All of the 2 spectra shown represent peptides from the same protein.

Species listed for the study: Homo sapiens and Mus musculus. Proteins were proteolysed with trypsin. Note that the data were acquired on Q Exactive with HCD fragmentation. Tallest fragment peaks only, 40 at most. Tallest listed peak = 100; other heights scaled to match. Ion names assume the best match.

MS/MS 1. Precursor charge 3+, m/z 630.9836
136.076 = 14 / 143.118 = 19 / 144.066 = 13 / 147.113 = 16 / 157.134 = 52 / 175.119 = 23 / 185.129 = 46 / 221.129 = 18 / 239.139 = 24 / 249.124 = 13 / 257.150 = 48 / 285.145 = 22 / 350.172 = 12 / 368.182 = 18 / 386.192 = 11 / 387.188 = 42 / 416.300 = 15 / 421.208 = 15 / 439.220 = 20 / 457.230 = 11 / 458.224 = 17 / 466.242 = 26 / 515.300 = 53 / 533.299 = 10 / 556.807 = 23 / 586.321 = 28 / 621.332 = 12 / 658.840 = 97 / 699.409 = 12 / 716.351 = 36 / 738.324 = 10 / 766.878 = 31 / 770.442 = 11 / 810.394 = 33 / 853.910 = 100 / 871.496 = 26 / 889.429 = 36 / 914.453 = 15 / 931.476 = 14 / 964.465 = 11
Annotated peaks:
- 175.12: y1+
- 931.48: y8+
- 466.24: y8++
- 658.84: y12++
- 716.35: y13++
- 766.88: y14++
- 810.39: y15++
- 853.91: y16++
- 889.43: y17++
- 185.13: b2+
- 914.45: y8-NH3+
- 157.13: a2+
Likeliest peptide: LASSTDGSLQPFGDSPRR
Estimated confidence: high, 99%
Could also be: none close

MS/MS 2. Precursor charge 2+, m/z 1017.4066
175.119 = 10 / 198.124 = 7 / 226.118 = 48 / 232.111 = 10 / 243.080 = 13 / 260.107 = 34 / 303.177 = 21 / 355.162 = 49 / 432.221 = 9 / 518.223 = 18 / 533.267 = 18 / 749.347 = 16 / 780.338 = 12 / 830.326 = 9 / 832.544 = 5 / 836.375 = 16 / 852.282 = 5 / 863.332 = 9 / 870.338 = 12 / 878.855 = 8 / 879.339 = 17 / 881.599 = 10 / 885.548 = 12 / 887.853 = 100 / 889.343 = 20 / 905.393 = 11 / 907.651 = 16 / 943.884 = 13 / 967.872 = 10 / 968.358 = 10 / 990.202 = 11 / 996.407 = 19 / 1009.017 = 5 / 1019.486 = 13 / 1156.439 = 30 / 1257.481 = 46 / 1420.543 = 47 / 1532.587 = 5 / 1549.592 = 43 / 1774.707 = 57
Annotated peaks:
- 175.12: y1+
- 303.18: y2+
- 432.22: y3+
- 533.27: y4+
- 749.35: y6+
- 836.38: y7+
- 996.41: y8+
- 1156.44: y9+
- 1257.48: y10+
- 1420.54: y11+
- 1549.59: y12+
- 1774.71: y14+
- 887.85: y14++
- 967.87: y15++
- 260.11: b2+
- 830.33: y13-H2O++
- 878.86: y14-H2O++
- 879.34: y14-NH3++
- 232.11: a2+
- 198.12: int(PQ-CO)
- 226.12: int(PQ)
- 355.16: int(PQE)
- 518.22: int(PQEY)
Likeliest peptide: VC(cam)PQEYTC(cam)C(cam)SSETEQR
Estimated confidence: high, 99%
Could also be: none close

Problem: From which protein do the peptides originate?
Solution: Glypican-2 (GPC2, Q8N158, Homo sapiens).

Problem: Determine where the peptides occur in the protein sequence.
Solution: VCPQEYTCCSSETEQR (61-76), LASSTDGSLQPFGDSPRR (195-212).

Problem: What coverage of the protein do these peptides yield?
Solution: They cover 34 of 579 residues (6%).